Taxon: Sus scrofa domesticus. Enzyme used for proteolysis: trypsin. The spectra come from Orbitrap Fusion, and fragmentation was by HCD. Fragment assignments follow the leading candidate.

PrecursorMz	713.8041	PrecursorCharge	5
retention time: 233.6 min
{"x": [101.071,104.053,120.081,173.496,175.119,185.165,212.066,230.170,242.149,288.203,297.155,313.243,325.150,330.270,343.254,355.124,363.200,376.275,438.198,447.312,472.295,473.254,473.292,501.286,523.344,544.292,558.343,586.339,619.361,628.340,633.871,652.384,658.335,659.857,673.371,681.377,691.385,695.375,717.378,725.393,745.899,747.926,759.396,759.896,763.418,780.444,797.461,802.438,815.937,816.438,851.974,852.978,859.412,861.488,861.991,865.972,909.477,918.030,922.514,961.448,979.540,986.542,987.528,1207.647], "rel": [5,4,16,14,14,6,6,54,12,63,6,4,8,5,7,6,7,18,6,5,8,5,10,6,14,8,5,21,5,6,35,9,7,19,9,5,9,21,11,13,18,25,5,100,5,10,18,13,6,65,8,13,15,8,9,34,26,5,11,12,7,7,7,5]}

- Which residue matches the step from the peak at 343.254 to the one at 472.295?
  It works out to 129.041, which fits glutamate (E) (residue mass 129.043).

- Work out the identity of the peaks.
  - 101.071: imm Q
- 104.053: imm M
- 175.119: y1
- 230.170: cleaved tag
- 242.149: internal LQ
- 288.203: y2
- 343.254: b1
- 363.200: y6²⁺
- 438.198: internal PPQD
- 472.295: b2
- 473.292: internal DK(+229.16)
- 558.343: a3
- 586.339: b3
- 628.340: y5
- 633.871: y9²⁺
- 659.857: b7²⁺
- 673.371: internal EDK(+229.16)A
- 691.385: y10²⁺
- 695.375: b8²⁺
- 717.378: b4
- 725.393: y6
- 747.926: y11²⁺
- 759.896: b9²⁺
- 797.461: y12²⁺
- 816.438: b10²⁺
- 852.978: y13-NH3²⁺
- 861.488: y13²⁺
- 861.991: y13²⁺ iso1
- 865.972: b11²⁺
- 909.477: y8
- 918.030: y14²⁺
- 922.514: b12²⁺
- 961.448: b6
- 986.542: b13²⁺

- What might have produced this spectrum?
  (+229.16)-IENMEDK(+229.16)AELVLQVIDK(+229.16)PSPPQDIR, probability 0.99
Probable co-eluting peptide: (+229.16)-ADGANSNVFSMFEQTQIQEFK(+229.16) [z=4] - y1 376.275, b3 473.254, y2 523.344, b4 544.292, y3 652.384, b5 658.335, y4 780.444, b7 859.412